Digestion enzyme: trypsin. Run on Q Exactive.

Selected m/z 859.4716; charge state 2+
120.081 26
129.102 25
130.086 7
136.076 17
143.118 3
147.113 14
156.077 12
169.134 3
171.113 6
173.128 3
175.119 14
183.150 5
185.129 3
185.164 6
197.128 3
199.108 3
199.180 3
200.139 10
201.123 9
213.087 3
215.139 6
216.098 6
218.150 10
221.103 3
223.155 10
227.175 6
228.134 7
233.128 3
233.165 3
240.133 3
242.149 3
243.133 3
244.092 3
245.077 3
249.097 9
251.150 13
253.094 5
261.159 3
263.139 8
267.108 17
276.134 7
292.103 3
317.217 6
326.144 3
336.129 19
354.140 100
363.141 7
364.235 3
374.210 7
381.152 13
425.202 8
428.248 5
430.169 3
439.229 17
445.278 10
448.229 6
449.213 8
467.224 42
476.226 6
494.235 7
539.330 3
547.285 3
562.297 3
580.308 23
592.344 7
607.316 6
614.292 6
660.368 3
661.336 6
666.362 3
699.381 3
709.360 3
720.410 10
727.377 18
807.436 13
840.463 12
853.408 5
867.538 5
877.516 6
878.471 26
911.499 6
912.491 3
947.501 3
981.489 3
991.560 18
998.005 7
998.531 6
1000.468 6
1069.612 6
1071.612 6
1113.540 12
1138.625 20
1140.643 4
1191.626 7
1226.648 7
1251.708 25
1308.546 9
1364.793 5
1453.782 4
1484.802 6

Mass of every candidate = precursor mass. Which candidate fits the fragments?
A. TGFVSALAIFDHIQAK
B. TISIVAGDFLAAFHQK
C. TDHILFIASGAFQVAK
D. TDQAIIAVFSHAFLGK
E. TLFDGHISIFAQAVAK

TDHILFIASGAFQVAK, labeled C. A count of matched b and y ions gives 2 for A, 2 for B, 19 for C, 2 for D and 4 for E.

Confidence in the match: probable, 90%
Peak assignments: 120.08 Imm-F | 129.10 y1-H2O | 130.09 y1-NH3 | 143.12 int. VA-CO | 147.11 y1 | 171.11 int. VA | 185.13 int. IA | 199.18 int. IL-CO | 200.14 y2-H2O | 201.12 y2-NH3 | 216.10 int. ASG | 218.15 y2 | 223.16 int. HI-CO | 227.18 int. IL | 228.13 int. QV | 233.17 int. LF-CO | 251.15 int. HI | 253.09 int. DH | 261.16 int. LF | 276.13 int. FQ | 317.22 y3 | 326.14 a3 | 336.13 b3-H2O | 354.14 b3 | 364.24 int. HIL | 428.25 y4-NH3 | 439.23 a4 | 445.28 y4 | 449.21 b4-H2O | 467.22 b4 | 562.30 b5-H2O | 580.31 b5 | 592.34 y5 | 699.38 a6 | 709.36 b6-H2O | 720.41 y7 | 727.38 b6 | 807.44 y8 | 840.46 b7 | 878.47 y9 | 911.50 b8 | 991.56 y10 | 998.53 b9 | 1138.63 y11 | 1251.71 y12 | 1364.79 y13